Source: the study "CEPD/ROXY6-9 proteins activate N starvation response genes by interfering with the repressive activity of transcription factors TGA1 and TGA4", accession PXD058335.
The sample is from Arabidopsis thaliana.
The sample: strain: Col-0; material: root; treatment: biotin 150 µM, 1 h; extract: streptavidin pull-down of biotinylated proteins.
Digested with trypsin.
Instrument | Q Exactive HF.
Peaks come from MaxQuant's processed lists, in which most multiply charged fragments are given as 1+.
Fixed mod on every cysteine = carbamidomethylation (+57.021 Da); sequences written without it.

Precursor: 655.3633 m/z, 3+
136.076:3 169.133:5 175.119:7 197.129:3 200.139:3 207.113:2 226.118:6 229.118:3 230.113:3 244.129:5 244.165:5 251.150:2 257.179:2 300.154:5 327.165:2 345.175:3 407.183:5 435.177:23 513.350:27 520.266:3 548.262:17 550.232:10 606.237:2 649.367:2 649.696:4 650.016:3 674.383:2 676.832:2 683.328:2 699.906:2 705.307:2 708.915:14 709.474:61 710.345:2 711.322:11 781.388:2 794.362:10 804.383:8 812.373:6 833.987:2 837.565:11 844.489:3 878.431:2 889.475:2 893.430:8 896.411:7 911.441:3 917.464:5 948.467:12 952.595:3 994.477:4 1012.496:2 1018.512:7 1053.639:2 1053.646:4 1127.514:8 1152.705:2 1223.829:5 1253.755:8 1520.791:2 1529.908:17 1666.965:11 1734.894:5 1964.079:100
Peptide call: [Gln->pyro-Glu]-QWHLYTVTDKPVPIKR (confident, 99%)
Modifications: cyclisation to pyroglutamate on the N-terminus
Molecular formula: C93H142N24O23
Calculated monoisotopic mass: 1963.0680 Da
Precursor error: +0.1 ppm
Matched intensity: 78%
Residues whose order the peaks leave open: Q1-W2, P13-K15
Assigned peaks:
Y immonium: 136.076
int(PV-CO): 169.133
y1: 175.119
int(PV): 197.129
y3-NH3 2+: 200.139
int(DK): 244.129
int(HL): 251.150
y4 2+: 257.179
int(TDK-H2O): 327.165
int(TDK): 345.175
a3: 407.183
b3: 435.177
y4: 513.350
a4: 520.266
b4: 548.262
b11 2+: 676.832
a5: 683.328
y12-H2O 2+: 699.906
y12 2+: 708.915
y6: 709.474
b5: 711.322
b6-H2O: 794.362
b6: 812.373
y14 2+: 833.987
y7: 837.565
b7-H2O: 893.430
b7: 911.441
y8: 952.595
b8-H2O: 994.477
b8: 1012.496
y9: 1053.639
b9: 1127.514
y10: 1152.705
y11: 1253.755
y13: 1529.908
y14: 1666.965
prec: 1964.079